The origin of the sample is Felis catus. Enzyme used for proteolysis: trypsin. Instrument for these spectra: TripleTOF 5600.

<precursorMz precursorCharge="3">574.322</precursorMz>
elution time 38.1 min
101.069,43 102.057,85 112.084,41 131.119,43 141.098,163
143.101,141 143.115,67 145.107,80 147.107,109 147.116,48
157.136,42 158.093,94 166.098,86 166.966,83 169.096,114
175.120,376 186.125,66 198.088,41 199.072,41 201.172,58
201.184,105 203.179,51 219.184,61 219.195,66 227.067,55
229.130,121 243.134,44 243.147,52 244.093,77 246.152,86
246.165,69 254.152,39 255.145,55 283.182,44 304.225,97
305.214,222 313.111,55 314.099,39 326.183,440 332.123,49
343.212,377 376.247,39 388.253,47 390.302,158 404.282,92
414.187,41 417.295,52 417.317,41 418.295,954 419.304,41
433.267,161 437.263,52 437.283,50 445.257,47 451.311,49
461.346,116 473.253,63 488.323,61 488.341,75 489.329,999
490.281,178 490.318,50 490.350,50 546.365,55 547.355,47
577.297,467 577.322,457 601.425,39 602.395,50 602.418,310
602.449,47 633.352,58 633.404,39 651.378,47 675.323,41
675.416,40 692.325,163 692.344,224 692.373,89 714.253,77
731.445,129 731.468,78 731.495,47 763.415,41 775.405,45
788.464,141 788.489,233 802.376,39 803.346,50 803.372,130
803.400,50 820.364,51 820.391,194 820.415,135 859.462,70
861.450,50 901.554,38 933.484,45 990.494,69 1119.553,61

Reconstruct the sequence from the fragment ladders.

The precursor appears at m/z 574.322 with charge 3+; its neutral mass is 1719.944 Da.

y-ion ladder, read starting at the C-terminus, from H2O plus a proton (19.018):
y1 175.120: +156.102 = R
y2 246.152: +71.032 = A
y3 343.212: +97.060 = P
y4 490.281: +147.069 = F
y6 692.344: +202.063 = a gap that may be A + M, or D + S (this step gives no order)
y7 820.391: +128.047 = Q
y8 933.484: +113.093 = L/I
y9 990.494: +57.010 = G
y10 1119.553: +129.059 = E
The gap from the last y ion to the whole peptide (MH+) is 601.40, which corresponds to residues not identified by this step

We read the b series from the N-terminus, starting from a proton (1.007):
b1 418.295: +417.288 = L/I with the terminal +304.21
b2 489.329: +71.034 = A
b3 602.418: +113.089 = L/I
b4 731.468: +129.050 = E
b5 788.489: +57.021 = G
b6 901.554: +113.065 = L/I

That gives [+304.2054]-LALEGLQ(202.063 Da)FPAR; these steps do not settle the rest. L is written for L/I.

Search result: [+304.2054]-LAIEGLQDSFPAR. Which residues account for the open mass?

202.063 = DS (calculated 202.059)
The whole peptide comes to 1719.946 Da, against 1719.944 measured.

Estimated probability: 0.99
Matched peaks: y1-NH3 = 158.093; PA internal = 169.096; y1 = 175.120; y2-NH3 = 229.130; IE internal = 243.134; QD internal = 244.093; y2 = 246.152; cleaved tag = 305.214; y3-NH3 = 326.183; y3 = 343.212; a1 = 390.302; b1 = 418.295; a2 = 461.346; y4-NH3 = 473.253; b2 = 489.329; y4 = 490.281; b3 = 602.418; y6-NH3 = 675.323; y6 = 692.344; b4 = 731.468; b5 = 788.489; y7-H2O = 802.376; y7-NH3 = 803.372; y7 = 820.391; b6 = 901.554; y8 = 933.484; y9 = 990.494; y10 = 1119.553